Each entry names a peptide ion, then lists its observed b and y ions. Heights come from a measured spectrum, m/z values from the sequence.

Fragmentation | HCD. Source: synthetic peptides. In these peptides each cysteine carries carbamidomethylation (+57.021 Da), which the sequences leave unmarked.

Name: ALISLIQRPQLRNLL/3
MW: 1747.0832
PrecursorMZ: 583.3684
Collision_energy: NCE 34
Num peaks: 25
132.102 1 y1+
185.128 27 b2+
245.186 1 y2+
298.213 4 b3+
359.229 1 y3+
385.245 3 b4+
496.816 1 b9++
498.329 1 b5+
505.317 3 y8++
515.330 1 y4+
560.846 1 b10++
569.346 12 y9++
617.388 1 b11++
625.888 27 y10++
628.414 1 y5+
682.430 22 y11++
695.438 1 b12++
725.946 100 y12++
752.460 1 b13++
756.473 1 y6+
782.488 55 y13++
839.030 1 y14++
853.525 5 y7+
1120.684 1 b10+
1233.768 1 b11+

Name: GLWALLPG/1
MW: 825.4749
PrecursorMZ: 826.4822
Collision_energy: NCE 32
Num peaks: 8
171.113 2 b2+
173.092 15 y2+
286.176 6 y3+
357.192 47 b3+
428.229 100 b4+
541.313 67 b5+
654.397 24 b6+
751.450 1 b7+

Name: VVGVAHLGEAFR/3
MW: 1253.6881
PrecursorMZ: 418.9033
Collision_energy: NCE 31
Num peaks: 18
175.119 13 y1+
199.144 16 b2+
256.166 7 b3+
322.187 12 y2+
346.690 1 y6++
393.224 15 y3+
415.219 62 y7++
450.738 31 y8++
500.272 5 y9++
522.267 6 y4+
528.783 51 y10++
578.317 17 y11++
579.289 100 y5+
692.373 81 y6+
829.432 24 y7+
900.469 17 y8+
999.537 1 y9+
1056.558 1 y10+

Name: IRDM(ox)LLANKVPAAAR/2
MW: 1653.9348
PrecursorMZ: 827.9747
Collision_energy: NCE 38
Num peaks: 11
175.119 100 y1+
246.156 11 y2+
270.192 10 b2+
385.219 30 b3+
485.283 81 y5+
584.352 29 y6+
712.446 16 y7+
826.489 28 y8+
897.526 51 y9+
1010.611 35 y10+
1123.695 13 y11+

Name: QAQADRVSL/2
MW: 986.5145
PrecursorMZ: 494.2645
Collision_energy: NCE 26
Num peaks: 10
132.102 33 y1+
200.103 29 b2+
219.134 68 y2+
328.162 11 b3+
428.717 18 b8++
474.303 21 y4+
589.330 52 y5+
660.367 100 y6+
788.426 67 y7+
859.463 18 y8+

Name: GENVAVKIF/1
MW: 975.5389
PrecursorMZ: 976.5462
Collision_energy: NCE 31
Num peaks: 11
187.071 11 b2+
279.170 5 y2+
301.114 59 b3+
400.183 51 b4+
407.265 51 y3+
471.220 100 b5+
506.334 11 y4+
570.288 71 b6+
577.371 10 y5+
698.383 5 b7+
811.467 71 b8+

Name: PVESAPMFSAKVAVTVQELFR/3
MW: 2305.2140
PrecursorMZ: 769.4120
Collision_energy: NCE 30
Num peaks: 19
175.119 32 y1+
197.128 64 b2+
326.171 29 b3+
413.203 13 b4+
484.240 14 b5+
564.314 10 y4+
622.821 13 b12++
692.373 20 y5+
791.441 23 y6+
797.951 9 y14++
892.489 43 y7+
911.998 100 y16++
947.516 17 y17++
991.032 39 y18++
991.557 80 y8+
1055.554 96 y19++
1062.594 63 y9+
1105.088 33 y20++
1161.663 46 y10+

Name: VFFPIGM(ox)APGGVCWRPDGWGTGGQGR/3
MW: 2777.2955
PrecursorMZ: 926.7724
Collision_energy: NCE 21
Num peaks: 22
175.119 1 y1+
247.144 83 b2+
394.213 37 b3+
491.265 9 b4+
604.349 10 b5+
622.300 2 y12++
661.371 5 b6+
808.406 9 b7+
818.390 2 y8+
873.400 2 y16++
875.412 13 y9+
879.443 16 b8+
901.911 2 y17++
950.437 62 y18++
952.453 4 b17++
985.956 25 y19++
1059.473 16 y20++
1087.492 2 y11+
1087.984 51 y21++
1144.526 12 y22++
1193.052 100 y23++
1266.587 15 y24++

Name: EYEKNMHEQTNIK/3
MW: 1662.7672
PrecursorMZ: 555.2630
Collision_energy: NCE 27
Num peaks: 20
147.113 37 y1+
260.197 8 y2+
293.113 15 b2+
366.698 3 y6++
435.227 23 y7++
466.700 11 b7++
475.287 12 y4+
500.748 11 y8++
531.221 11 b8++
550.251 24 b4+
557.769 34 y9++
595.251 3 b9++
603.346 22 y5+
621.817 49 y10++
686.338 100 y11++
702.796 20 b11++
732.389 50 y6+
759.338 13 b12++
767.870 15 y12++
869.448 9 y7+

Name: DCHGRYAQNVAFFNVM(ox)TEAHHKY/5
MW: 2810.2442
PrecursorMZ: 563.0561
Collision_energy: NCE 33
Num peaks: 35
182.081 22 y1+
219.115 2 y5+++
276.065 2 b2+
310.176 10 y2+
313.627 1 b5++
330.140 1 b8+++
368.154 1 b9+++
377.847 1 y9+++
395.158 2 b6++
401.177 1 b10+++
413.124 3 b3+
430.677 5 b7++
443.214 2 y7++
447.235 8 y3+
464.884 1 y11+++
494.706 39 b8++
516.732 6 y8++
551.728 100 b9++
566.266 6 y9++
584.294 3 y4+
601.262 29 b10++
623.288 10 y10++
636.781 23 b11++
655.331 3 y5+
696.822 7 y11++
710.315 3 b12++
770.356 7 y12++
784.374 2 y6+
805.875 3 y13++
860.347 2 b7+
885.421 4 y7+
988.405 3 b8+
1032.457 2 y8+
1102.448 2 b9+
1131.525 1 y9+